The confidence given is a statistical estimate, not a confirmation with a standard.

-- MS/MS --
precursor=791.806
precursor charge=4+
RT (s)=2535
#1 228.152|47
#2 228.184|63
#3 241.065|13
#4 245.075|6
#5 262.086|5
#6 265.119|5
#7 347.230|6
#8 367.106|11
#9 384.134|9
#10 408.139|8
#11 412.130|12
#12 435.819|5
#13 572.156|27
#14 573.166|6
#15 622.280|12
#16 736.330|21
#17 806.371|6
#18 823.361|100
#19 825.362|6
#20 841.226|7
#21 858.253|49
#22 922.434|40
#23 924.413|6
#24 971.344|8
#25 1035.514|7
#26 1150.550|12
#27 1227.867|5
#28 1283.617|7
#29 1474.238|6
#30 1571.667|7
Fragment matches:
y3 +SLK	347.23
y5 +C[Carbamidomethyl]D	622.28
y6 +N	736.33
y7 +S	823.36
y8 +V	922.43
y9 +L	1035.51
y10 +D	1150.55
b2 +C[Pyro-carbamidomethyl]P	241.07
b4 +GN	412.13
b5 +C[Carbamidomethyl]	572.16
b8 +DNG	858.25
b9 +L	971.34
b8-NH3	841.23
a4	384.13
internal-ED	245.08
internal-C[Carbamidomethyl]T	262.09
internal-YED	408.14
Hits:
1) C[Pyro-carbamidomethyl]PGNC[Carbamidomethyl]DNGLC[Carbamidomethyl]TNSC[Carbamidomethyl]EYEDLVSNC[Carbamidomethyl]DSLK | 70%

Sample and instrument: Sample species: Equus caballus. Sample details: material: spermatozoa (semen pellet). Digestion enzyme: trypsin. Instrument and fragmentation method: Q Exactive HF, HCD.